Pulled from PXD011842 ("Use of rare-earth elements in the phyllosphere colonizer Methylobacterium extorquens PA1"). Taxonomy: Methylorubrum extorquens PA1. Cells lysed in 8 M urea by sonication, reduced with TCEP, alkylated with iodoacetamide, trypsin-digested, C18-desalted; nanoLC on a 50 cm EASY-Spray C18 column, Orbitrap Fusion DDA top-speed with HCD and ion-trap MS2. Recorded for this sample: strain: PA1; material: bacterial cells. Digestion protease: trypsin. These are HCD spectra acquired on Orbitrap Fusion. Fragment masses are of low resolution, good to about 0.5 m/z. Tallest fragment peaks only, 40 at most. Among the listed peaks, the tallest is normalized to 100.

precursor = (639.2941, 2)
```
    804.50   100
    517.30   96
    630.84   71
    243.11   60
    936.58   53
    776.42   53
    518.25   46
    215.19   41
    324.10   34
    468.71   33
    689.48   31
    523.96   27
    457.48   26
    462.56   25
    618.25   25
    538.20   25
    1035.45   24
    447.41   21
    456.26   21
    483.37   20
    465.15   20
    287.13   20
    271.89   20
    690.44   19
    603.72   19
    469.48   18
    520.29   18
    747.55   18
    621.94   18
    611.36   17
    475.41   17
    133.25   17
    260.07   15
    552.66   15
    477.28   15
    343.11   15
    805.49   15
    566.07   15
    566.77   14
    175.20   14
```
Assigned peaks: 175.20: y1, 517.30: y5, 689.48: y7, 776.42: y8, 936.58: y9, 468.71: y9 2+, 1035.45: y10, 243.11: b2, 324.10: b3-H2O, 215.19: a2
Ranking: {"EIVC[+57.0215]SGDPASSR": 0.99}
Formula: C50H84N16O21S; Mass error: +1.5 ppm; Matched intensity: 37%; Bonds covered: 6 of 11; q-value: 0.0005; Measured neutral mass: 1276.574 Da